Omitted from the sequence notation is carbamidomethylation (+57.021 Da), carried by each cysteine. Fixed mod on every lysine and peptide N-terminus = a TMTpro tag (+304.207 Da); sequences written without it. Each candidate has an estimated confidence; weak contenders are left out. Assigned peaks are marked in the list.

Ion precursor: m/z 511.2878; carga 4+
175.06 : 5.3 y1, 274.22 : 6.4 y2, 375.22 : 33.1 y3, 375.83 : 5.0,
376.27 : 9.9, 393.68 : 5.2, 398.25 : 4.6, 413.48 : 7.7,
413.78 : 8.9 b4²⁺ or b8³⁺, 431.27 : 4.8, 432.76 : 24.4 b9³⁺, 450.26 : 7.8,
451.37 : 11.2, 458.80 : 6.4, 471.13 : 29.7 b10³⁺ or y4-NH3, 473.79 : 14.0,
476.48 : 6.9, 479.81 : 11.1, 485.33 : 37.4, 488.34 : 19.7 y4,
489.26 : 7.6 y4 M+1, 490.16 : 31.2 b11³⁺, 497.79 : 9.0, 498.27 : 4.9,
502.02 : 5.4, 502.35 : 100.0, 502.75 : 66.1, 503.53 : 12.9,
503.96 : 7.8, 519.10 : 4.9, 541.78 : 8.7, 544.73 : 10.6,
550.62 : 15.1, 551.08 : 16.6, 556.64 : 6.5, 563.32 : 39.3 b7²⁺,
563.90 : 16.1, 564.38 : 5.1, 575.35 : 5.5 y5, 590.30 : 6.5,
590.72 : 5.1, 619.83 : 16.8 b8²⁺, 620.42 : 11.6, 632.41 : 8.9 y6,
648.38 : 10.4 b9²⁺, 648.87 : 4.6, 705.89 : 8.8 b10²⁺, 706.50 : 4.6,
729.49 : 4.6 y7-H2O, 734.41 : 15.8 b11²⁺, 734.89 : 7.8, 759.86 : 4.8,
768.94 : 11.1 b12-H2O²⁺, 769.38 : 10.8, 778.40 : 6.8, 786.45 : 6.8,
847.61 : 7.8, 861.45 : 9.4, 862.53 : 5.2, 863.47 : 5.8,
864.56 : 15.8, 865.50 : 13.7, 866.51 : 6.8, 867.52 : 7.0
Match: HRLDAVELGDGSLTVR
ID confidence: 0.99
Elemental formula: C81[13C]7H149N25[15N]2O28 | Calculated monoisotopic mass: 2041.1241 Da | Precursor error: -1.0 ppm | Share of listed intensity explained: 34% | Bond coverage: 9 of 15 | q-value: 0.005 | From protein: Beta-galactosidase (KY5_6360c, A0A291QIJ0) | Species: Streptomyces formicae | Residues the ladder does not order: H1-E7

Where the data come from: The biological source of the sample is Streptomyces formicae. Sample details: material: whole-cell biomass; medium: SFM agar; time: 5 days growth. The sample was digested using trypsin. Tandem mass spectra were obtained on Orbitrap Eclipse by means of CID fragmentation. Low-resolution MS/MS; allow 0.5 m/z on fragment masses.